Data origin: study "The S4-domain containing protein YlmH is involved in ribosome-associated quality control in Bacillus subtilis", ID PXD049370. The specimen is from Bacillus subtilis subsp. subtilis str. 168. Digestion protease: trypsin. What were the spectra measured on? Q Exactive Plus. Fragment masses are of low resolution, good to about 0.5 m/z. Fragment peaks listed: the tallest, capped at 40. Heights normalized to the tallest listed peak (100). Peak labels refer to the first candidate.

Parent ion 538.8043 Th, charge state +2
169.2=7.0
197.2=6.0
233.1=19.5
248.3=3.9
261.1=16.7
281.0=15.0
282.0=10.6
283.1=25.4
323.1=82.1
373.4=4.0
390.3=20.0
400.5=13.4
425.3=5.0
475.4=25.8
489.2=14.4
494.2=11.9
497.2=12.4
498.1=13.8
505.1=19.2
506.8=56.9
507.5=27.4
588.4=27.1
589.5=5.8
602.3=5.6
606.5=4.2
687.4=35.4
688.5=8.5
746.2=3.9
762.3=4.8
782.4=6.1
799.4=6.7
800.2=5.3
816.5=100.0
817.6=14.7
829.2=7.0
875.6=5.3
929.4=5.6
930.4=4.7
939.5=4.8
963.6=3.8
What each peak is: 248.3 = y2+ +TK; 475.4 = y4+ +NL; 588.4 = y5+ +L; 687.4 = y6+ +V; 816.5 = y7+ +E; 929.4 = y8+ +I; 261.1 = b2+ +M[+15.9949]I; 390.3 = b3+ +E; 489.2 = b4+ +V; 602.3 = b5+ +L; 799.4 = y7-NH3+; 233.1 = a2+; 589.5 = y5+ isotope; 688.5 = y6+ isotope; 817.6 = y7+ isotope
Call: M[+15.9949]IEVLNLTK, probability 99%
Modifications: oxidation on M1; Chemical formula: C47H85N11O15S; Theoretical neutral mass: 1075.5947 Da; Precursor error: -0.6 ppm; Bonds covered: 6 of 8; From protein: Uncharacterized ABC transporter ATP-binding protein YybJ (yybJ, P37494); Location: 1-9; Precursor neutral mass: 1075.594 Da; Order taken from the database: N6-L7, T8-K9